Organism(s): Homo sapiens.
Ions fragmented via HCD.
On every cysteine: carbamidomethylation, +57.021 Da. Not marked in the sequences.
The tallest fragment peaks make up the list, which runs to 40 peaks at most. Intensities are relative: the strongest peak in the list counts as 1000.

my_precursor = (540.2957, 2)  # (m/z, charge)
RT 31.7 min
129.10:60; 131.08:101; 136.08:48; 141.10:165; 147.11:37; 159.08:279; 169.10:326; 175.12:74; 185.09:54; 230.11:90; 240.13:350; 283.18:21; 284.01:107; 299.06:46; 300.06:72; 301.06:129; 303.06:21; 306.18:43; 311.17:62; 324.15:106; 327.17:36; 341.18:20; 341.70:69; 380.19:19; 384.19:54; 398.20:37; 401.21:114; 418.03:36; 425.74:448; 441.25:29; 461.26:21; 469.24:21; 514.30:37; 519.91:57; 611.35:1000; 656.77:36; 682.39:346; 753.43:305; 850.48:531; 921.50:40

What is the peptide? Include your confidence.
SAAPAAPLPER
Reliability: near certain, 99%

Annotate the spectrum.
{"175.12": "y1", "401.21": "y3", "514.30": "y4", "611.35": "y5", "306.18": "y5²⁺", "682.39": "y6", "341.70": "y6²⁺", "753.43": "y7", "850.48": "y8", "425.74": "y8²⁺", "461.26": "y9²⁺", "159.08": "b2", "230.11": "b3", "327.17": "b4", "398.20": "b5", "469.24": "b6", "384.19": "y3-NH3", "380.19": "b5-H2O", "131.08": "a2", "441.25": "a6", "141.10": "internal AP-CO", "169.10": "internal AP", "240.13": "internal AAP", "311.17": "internal AAPA"}

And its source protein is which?
Equilibrative nucleoside transporter 1 (SLC29A1, Q99808), residues 63 to 73.

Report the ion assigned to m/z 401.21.
Ion y3 is the peak at m/z 401.21: the last 3 residues (PER), charge 1+.